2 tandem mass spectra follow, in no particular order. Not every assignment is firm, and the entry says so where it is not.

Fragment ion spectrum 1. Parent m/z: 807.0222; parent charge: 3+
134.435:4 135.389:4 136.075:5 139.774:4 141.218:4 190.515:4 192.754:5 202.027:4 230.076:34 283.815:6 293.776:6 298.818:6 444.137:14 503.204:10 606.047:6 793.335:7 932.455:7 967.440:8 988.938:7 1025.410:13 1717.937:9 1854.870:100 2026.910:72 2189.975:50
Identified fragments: 1854.870 y17, 2026.910 y19, 2189.975 y20, 230.076 b2, 1025.410 b9, 967.440 y9, 136.075 Y immonium
ID: DNYGDPEVIIAENGYGEDLGEK + a sodium ion in place of a proton (+21.982 Da) (site open) (40%)

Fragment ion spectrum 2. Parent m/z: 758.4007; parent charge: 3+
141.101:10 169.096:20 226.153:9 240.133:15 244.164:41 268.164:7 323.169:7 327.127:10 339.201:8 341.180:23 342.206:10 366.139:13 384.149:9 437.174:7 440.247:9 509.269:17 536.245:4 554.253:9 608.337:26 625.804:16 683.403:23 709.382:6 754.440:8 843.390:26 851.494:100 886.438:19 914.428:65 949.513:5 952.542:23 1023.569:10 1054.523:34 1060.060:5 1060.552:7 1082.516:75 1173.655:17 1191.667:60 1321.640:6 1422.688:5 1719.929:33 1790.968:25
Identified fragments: none made
ID: unassigned

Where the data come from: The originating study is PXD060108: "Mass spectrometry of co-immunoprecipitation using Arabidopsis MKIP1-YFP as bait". The sample originates from Arabidopsis thaliana. Co-immunoprecipitation with anti-YFP beads coupled to shotgun proteomics was used to identify proteins bound to the plastid protein MKIP1 in Arabidopsis lines expressing MKIP1-YFP, with untransformed wild-type (Col-0) plants as controls. Three independent experiments with multiple replicate plants were analysed separately. Experimental condition: strain: Col-0; extract: anti-YFP co-immunoprecipitate. The peptides come from proteins digested with trypsin. Analysis was carried out on Q Exactive. The peak lists were processed by MaxQuant, which moves fragments of known charge to their 1+ m/z.